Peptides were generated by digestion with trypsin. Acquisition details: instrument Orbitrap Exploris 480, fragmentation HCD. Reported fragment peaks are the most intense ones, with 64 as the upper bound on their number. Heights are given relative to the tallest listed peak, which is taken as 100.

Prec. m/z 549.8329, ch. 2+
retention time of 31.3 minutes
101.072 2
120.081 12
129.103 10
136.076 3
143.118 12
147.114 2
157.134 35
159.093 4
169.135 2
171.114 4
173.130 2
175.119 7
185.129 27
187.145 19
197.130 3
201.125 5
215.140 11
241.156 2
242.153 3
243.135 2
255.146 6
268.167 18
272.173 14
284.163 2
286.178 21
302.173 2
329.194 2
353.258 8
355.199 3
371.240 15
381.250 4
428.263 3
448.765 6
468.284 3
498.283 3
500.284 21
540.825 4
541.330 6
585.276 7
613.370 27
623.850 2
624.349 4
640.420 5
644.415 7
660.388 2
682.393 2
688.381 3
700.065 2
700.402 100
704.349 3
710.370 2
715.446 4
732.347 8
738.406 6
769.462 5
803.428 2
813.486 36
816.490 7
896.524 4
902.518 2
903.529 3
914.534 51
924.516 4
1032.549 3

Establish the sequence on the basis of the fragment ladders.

Precursor m/z = 549.8329, charge = 2+, neutral mass = 1097.651 Da.

y series, read from the C-terminus, beginning at water plus a proton (19.018):
y1 175.119: +156.101 = R
y2 272.173: +97.054 = P
y3 371.240: +99.067 = V
y4 500.284: +129.044 = E
y5 613.370: +113.086 = L/I
y6 700.402: +87.032 = S
y7 813.486: +113.084 = L/I
y8 914.534: +101.048 = T
The last y ion falls 184.12 short of MH+, which corresponds to a gap consistent with A + L/I

b ladder from the N-terminus, baseline proton = 1.007:
b2 185.129: +184.122 = a gap consistent with A + L/I
b3 286.178: +101.049 = T

Combined: <184.122>TLSLEVPR. These steps give only the mass of each gap. Any L could be I.

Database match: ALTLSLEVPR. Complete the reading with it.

184.122: AL, 184.121 by calculation
Peptide mass: 1097.644 Da (calculated).

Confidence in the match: 0.99
Labelled peaks: 157.134 = a2 | 169.135 = internal VP-CO | 173.130 = internal LS-CO | 175.119 = y1 | 185.129 = b2 | 187.145 = internal LT-CO | 197.130 = internal VP | 201.125 = internal LS | 215.140 = internal LT | 243.135 = internal LE | 255.146 = y2-NH3 | 268.167 = b3-H2O | 272.173 = y2 | 284.163 = internal TLS-H2O | 286.178 = b3 | 302.173 = internal TLS | 371.240 = y3 | 381.250 = b4-H2O | 448.765 = y8-H2O²⁺ | 468.284 = b5-H2O | 500.284 = y4 | 540.825 = precursor-H2O²⁺ | 613.370 = y5 | 682.393 = y6-H2O | 700.402 = y6 | 813.486 = y7 | 896.524 = y8-H2O | 914.534 = y8